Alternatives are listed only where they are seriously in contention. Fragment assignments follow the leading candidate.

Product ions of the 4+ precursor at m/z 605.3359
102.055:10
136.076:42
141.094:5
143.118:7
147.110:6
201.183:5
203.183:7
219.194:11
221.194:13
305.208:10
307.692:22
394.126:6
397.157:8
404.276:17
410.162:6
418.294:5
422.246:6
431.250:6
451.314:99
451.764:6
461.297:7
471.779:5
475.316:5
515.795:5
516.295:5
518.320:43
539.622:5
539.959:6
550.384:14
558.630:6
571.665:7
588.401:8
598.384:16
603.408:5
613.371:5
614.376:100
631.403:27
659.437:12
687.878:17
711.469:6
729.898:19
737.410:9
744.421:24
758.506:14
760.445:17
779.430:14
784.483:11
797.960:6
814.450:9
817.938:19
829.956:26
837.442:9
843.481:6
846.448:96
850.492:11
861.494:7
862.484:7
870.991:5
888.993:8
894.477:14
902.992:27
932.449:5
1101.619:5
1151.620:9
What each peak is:
| m/z | ion |
|---|---|
| 451.314 | y1 |
| 614.376 | y2 |
| 307.692 | y2++ |
| 784.483 | y4 |
| 729.898 | y9++ |
| 779.430 | y10++ |
| 829.956 | y11++ |
| 894.477 | y12++ |
| 404.276 | b1 |
| 461.297 | b2 |
| 518.320 | b3 |
| 631.403 | b4 |
| 760.445 | b5 |
| 861.494 | b6 |
| 687.878 | b10++ |
| 744.421 | b11++ |
| 817.938 | b12++ |
| 846.448 | b13++ |
| 902.992 | b14++ |
| 797.960 | y11-CH4SO++ |
| 843.481 | b6-H2O |
| 837.442 | b13-H2O++ |
| 603.408 | a4 |
| 102.055 | imm(E) |
| 136.076 | imm(Y) |
Top candidate: [iTRAQ8plex]-VGGLETVERELM[Oxidation]GLYK[iTRAQ8plex] (0.90)
PTMs: an iTRAQ 8-plex tag on the N-terminus, oxidation on M12 and an iTRAQ 8-plex tag on K16; Error: -12.6 ppm; Share of listed intensity explained: 70%; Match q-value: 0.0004; From protein: ATP synthase subunit O, mitochondrial (PTTT1_LOCUS46706, A0A8J9SHL9); Protein positions: 63-78; Protein's organism: Phaeodactylum tricornutum; Order not shown by the fragments: E8-E10

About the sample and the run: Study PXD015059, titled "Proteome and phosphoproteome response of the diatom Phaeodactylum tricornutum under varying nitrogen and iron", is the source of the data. Taxon: Phaeodactylum tricornutum. Recorded for this sample: material: cells. Protein cleavage by trypsin. The mass spectrometer was LTQ Orbitrap Velos.